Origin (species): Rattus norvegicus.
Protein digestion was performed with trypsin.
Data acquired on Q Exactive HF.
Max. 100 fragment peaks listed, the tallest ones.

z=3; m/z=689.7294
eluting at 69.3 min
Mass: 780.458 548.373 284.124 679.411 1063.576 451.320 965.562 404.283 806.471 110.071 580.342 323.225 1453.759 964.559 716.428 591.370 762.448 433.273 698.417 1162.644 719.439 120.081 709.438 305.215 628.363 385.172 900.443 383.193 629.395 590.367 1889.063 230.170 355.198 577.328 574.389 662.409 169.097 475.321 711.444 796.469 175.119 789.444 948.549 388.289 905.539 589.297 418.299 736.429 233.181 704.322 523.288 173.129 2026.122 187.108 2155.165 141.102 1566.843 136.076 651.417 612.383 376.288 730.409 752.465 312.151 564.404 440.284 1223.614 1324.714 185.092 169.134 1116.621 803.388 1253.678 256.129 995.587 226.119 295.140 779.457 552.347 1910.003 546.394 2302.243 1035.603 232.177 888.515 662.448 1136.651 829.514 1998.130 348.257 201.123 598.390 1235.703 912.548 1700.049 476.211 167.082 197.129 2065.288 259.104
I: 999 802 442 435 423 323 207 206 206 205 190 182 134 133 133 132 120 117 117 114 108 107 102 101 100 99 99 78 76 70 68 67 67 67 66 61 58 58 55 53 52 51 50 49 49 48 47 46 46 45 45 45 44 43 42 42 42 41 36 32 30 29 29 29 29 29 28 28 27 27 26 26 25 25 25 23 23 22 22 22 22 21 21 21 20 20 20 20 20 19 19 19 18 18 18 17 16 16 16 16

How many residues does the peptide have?
Peptide length = 14 residues.

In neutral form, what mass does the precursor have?
2066.166 Da. Working: subtract the proton mass 1.00728 from the m/z, then multiply by 3.

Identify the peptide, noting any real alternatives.
[TMTpro]-QFVTPADVVSGNPK[TMTpro]
Confidence: 0.99

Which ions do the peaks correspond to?
780.458,b4
548.373,y2
284.124,internal PAD
679.411,b3
1063.576,b7
451.320,y1
806.471,y5
580.342,b2
762.448,b4-18
433.273,b1
1162.644,b8
719.439,y4
120.081,Imm-F
305.215,whole tag
385.172,internal TPAD
383.193,internal PADV
169.097,internal PA
789.444,y5-17
948.549,b6
905.539,y6
173.129,internal VT-28
187.108,internal VS
141.102,internal PA-28
651.417,a3
752.465,a4
552.347,a2
888.515,y6-17
201.123,internal VT
259.104,internal SGN

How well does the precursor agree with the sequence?
Error +0.3 ppm vs. calculated m/z 689.7292.

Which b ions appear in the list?
b1, b2, b3, b4, b6, b7 and b8.

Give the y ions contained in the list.
y1, y2, y4, y5 and y6.